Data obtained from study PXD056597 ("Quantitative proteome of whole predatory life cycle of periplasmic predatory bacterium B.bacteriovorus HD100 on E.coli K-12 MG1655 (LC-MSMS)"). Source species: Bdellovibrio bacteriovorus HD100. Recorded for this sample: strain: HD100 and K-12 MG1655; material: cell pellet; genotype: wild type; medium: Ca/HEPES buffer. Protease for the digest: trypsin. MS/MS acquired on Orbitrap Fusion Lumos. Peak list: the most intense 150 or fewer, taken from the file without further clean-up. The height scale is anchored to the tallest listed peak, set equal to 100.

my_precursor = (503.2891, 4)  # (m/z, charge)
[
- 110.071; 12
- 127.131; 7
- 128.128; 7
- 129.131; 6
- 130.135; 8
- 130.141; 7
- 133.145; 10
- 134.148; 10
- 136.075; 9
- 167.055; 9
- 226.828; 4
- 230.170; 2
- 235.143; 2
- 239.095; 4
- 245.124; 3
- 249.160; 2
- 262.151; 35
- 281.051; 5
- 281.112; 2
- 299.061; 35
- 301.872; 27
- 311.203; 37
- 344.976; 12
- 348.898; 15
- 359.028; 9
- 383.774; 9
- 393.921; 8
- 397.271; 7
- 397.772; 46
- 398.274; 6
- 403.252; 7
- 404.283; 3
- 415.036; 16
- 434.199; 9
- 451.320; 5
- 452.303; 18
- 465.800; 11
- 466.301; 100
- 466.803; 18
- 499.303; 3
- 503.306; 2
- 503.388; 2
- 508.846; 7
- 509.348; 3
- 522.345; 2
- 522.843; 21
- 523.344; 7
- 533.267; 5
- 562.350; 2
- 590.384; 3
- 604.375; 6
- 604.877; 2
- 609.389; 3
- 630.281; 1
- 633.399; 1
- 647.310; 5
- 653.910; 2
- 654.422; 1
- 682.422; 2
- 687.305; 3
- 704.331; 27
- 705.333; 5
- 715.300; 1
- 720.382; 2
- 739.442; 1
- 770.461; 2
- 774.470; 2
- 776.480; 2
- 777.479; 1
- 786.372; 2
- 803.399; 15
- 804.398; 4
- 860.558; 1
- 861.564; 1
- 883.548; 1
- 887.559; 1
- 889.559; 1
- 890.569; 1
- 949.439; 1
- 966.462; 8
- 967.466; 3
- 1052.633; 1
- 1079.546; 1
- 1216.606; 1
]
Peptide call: [+304.2071]-GK[+304.2071]HLYVGNVGDSR
Confidence: very strong
Modified residues: a TMTpro tag on the N-terminus and a TMTpro tag on K2 | Formula: C76[13C]14H146N22[15N]4O25 | Theoretical neutral mass: 2009.1304 Da | Precursor mass error: -1.5 ppm | Bond coverage: 9 of 12 | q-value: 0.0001 | Protein: Protein phosphatase (Bd0397, Q6MQR3) | Organism: Bdellovibrio bacteriovorus | Precursor neutral mass: 2009.127 Da | Order taken from the database: G1-K2, G10-D11, S12-R13
Ion assignments: 466.301 -> b3^2+, 397.772 -> b2^2+, 311.203 -> b3^3+, 262.151 -> y2, 704.331 -> y7, 522.843 -> b4^2+, 466.803 -> b3^2+ isotope, 803.399 -> y8, 348.898 -> b4^3+, 110.071 -> immonium H, 133.145 -> tag reporter, 134.148 -> tag reporter, 136.075 -> immonium Y, 434.199 -> y4, 130.135 -> tag reporter, 966.462 -> y9, 130.141 -> tag reporter, 403.252 -> b5^3+, 128.128 -> tag reporter, 127.131 -> tag reporter, 523.344 -> b4^2+ isotope, 129.131 -> tag reporter, 398.274 -> b2^2+ isotope, 604.375 -> b5^2+, 705.333 -> y7 isotope, 533.267 -> y5, 647.310 -> y6, 804.398 -> y8 isotope, 687.305 -> y7-NH3, 245.124 -> y2-NH3, 967.466 -> y9 isotope, 604.877 -> b5^2+ isotope, 786.372 -> y8-NH3, 653.910 -> b6^2+, 682.422 -> b7^2+, 1079.546 -> y10, 739.442 -> b8^2+, 630.281 -> y6-NH3, 949.439 -> y9-NH3, 1216.606 -> y11